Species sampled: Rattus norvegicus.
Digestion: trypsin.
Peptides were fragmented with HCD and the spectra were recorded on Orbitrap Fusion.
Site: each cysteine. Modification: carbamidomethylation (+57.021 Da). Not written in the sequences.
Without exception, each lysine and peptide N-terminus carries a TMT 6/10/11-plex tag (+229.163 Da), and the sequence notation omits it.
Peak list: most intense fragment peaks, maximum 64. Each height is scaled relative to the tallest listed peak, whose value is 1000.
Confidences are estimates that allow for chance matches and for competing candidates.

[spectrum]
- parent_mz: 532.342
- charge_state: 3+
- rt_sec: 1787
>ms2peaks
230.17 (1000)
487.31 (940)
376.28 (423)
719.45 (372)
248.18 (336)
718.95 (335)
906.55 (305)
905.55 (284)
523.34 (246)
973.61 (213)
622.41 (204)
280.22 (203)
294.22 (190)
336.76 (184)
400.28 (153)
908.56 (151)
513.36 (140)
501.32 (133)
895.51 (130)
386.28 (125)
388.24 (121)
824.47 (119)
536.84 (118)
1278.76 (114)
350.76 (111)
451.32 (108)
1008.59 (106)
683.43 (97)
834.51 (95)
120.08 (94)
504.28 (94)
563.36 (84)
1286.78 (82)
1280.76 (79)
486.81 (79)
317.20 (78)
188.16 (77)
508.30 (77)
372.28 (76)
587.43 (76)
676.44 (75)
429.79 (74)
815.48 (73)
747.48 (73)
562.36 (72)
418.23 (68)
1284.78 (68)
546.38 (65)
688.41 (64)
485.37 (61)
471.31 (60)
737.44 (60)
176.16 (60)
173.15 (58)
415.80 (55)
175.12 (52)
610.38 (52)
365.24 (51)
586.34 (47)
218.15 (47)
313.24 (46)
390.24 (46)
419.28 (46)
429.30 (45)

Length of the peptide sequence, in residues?
Length: 8 residues.

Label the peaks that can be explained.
{"376.28": "y1 +K", "523.34": "y2 +F", "622.41": "y3 +V", "737.44": "y4 +D", "824.47": "y5 +S", "895.51": "y6 +A", "1008.59": "y7 +I", "587.43": "b1 +K", "294.22": "b1 2+", "350.76": "b2 2+ +I", "386.28": "b3 2+ +A", "429.79": "b4 2+ +S", "973.61": "b5 +D", "487.31": "b5 2+", "536.84": "b6 2+ +V", "610.38": "b7 2+ +F", "120.08": "immonium F", "230.17": "whole tag"}

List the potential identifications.
1. KIASDVFK, probability 99%

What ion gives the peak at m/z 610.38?
The ion b7 2+ gives the peak at m/z 610.38; it corresponds to the first 7 residues (KIASDVF), charge 2+.

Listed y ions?
y1, y2, y3, y4, y5, y6 and y7.